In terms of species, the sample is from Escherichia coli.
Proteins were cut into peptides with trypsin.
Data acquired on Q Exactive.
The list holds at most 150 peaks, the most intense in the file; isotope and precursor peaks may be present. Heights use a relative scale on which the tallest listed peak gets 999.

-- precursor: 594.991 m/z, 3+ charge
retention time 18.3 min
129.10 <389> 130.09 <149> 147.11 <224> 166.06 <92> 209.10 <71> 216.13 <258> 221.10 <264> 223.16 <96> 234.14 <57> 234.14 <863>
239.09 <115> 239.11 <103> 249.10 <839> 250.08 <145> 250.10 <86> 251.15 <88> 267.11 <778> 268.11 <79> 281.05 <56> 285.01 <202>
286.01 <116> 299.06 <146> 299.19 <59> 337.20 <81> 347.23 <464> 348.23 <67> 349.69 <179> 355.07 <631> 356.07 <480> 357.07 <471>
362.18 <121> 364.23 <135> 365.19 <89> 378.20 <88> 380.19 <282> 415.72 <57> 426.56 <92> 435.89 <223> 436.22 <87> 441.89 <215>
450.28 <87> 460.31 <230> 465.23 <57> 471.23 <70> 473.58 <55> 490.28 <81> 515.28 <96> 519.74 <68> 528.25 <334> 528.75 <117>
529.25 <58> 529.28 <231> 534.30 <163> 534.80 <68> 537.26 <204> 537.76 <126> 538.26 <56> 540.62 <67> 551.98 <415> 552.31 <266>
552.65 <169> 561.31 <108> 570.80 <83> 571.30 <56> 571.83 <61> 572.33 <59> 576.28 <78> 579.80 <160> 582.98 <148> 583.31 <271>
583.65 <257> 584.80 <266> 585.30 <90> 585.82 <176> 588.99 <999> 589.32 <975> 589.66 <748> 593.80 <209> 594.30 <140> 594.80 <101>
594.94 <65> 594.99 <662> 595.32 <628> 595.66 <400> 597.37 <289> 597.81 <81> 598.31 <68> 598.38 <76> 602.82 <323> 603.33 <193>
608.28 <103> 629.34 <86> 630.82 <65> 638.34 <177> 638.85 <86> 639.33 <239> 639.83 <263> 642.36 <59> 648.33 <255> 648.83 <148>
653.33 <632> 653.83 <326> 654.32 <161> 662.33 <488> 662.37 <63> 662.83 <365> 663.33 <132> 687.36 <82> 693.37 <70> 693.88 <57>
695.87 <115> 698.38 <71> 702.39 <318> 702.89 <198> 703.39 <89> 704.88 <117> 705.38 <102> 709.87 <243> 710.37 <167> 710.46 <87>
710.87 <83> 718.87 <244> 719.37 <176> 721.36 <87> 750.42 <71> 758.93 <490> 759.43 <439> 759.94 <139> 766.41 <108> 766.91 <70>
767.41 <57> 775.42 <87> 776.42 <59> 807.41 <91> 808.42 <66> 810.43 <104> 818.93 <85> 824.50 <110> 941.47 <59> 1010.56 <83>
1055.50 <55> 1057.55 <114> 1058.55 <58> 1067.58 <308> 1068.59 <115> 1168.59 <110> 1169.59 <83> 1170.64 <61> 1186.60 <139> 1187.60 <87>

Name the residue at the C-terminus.
Lysine (K)

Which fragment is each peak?
129.10 [y1-H2O]; 130.09 [y1-NH3]; 147.11 [y1]; 209.10 [int AH]; 216.13 [y2-H2O]; 223.16 [int HL-CO]; 234.14 [y2]; 239.11 [a2]; 249.10 [b2-H2O]; 250.10 [b2-H2O iso1]; 251.15 [int HL]; 267.11 [b2]; 268.11 [b2 iso1]; 299.19 [y5++]; 337.20 [int KAH]; 347.23 [y3]; 348.23 [y3 iso1]; 349.69 [b6-H2O++]; 362.18 [b3-H2O]; 364.23 [int IHI]; 365.19 [int NIH]; 378.20 [b7-H2O++]; 380.19 [b3]; 415.72 [b8++]; 450.28 [int HLKA]; 460.31 [y4]; 471.23 [b9-H2O++]; 490.28 [b4-H2O]; 528.25 [b10-H2O++]; 528.75 [b10-H2O++ iso1]; 529.25 [b10-H2O++ iso2]; 534.30 [y10++]; 534.80 [y10++ iso1]; 537.26 [b10++]; 537.76 [b10++ iso1]; 538.26 [b10++ iso2]; 551.98 [y15+++]; 552.31 [y15+++ iso1]; 552.65 [y15+++ iso2]; 561.31 [b5-H2O]; 584.80 [b11-H2O++]; 585.30 [b11-H2O++ iso1]; 588.99 [precursor-H2O+++]; 589.32 [precursor-H2O+++ iso1]; 589.66 [precursor-H2O+++ iso2]; 594.99 [precursor+++]; 595.32 [precursor+++ iso1]; 595.66 [precursor+++ iso2]; 597.37 [y5]; 598.38 [y5 iso1]; 602.82 [y11++]; 603.33 [y11++ iso1]; 629.34 [y12-H2O++]; 638.34 [y12++]; 638.85 [y12++ iso1]; 653.33 [b12-H2O++]; 653.83 [b12-H2O++ iso1]; 654.32 [b12-H2O++ iso2]; 662.33 [b12++]; 662.83 [b12++ iso1]; 663.33 [b12++ iso2]; 693.88 [y13-NH3++]; 698.38 [b6-H2O]; 702.39 [y13++]; 702.89 [y13++ iso1]; 703.39 [y13++ iso2]; 709.87 [b13-H2O++]; 710.37 [b13-H2O++ iso1]; 710.46 [y6]; 710.87 [b13-H2O++ iso2]; 718.87 [b13++]; 719.37 [b13++ iso1]; 750.42 [y14-NH3++]; 758.93 [y14++]; 759.43 [y14++ iso1]; 759.94 [y14++ iso2]; 766.41 [b14-H2O++]; 766.91 [b14-H2O++ iso1]; 767.41 [b14-H2O++ iso2]; 775.42 [b14++]; 818.93 [b15++]; 824.50 [y7]; 941.47 [b9-H2O]; 1010.56 [y9]; 1055.50 [b10-H2O]; 1067.58 [y10]; 1068.59 [y10 iso1]; 1168.59 [b11-H2O]; 1169.59 [b11-H2O iso1]; 1186.60 [b11]; 1187.60 [b11 iso1]

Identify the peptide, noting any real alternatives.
{"EHLKAHGGENIHIISK": 0.99}